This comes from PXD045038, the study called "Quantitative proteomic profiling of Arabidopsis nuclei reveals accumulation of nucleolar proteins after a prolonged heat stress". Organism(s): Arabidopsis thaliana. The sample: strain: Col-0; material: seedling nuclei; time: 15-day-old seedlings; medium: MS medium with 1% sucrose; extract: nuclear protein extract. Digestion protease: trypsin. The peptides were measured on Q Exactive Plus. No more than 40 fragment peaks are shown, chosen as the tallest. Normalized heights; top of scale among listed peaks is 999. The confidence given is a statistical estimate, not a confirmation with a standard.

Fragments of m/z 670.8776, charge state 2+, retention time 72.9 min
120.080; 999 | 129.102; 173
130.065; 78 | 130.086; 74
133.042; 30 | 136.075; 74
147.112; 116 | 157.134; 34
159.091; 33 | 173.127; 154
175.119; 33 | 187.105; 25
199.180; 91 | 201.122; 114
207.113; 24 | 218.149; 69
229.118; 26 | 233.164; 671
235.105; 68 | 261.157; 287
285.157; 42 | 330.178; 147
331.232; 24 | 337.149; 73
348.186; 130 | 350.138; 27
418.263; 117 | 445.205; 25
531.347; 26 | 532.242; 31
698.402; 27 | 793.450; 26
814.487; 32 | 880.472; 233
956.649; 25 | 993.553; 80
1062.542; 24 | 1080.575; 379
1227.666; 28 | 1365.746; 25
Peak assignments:
147.112 → y1
218.149 → y2
331.232 → y3
418.263 → y4
531.347 → y5
793.450 → y7
880.472 → y8
993.553 → y9
1080.575 → y10
1227.666 → y11
261.157 → b2
348.186 → b3
129.102 → y1-18
130.086 → y1-17
201.122 → y2-17
330.178 → b3-18
233.164 → a2
207.113 → int. FS-28
235.105 → int. FS
120.080 → F immonium
Interpretation: LFSLSDFLSLAK
Reliability: 99%
Alternative assignments: n/a
Monoisotopic mass: 1339.7388 Da
Mass error: +1.4 ppm
Intensity explained: 81%
Backbone bonds with an ion: 10 of 11
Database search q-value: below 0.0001
Observed mass: 1339.741 Da
Residues the ladder does not order: D6-F7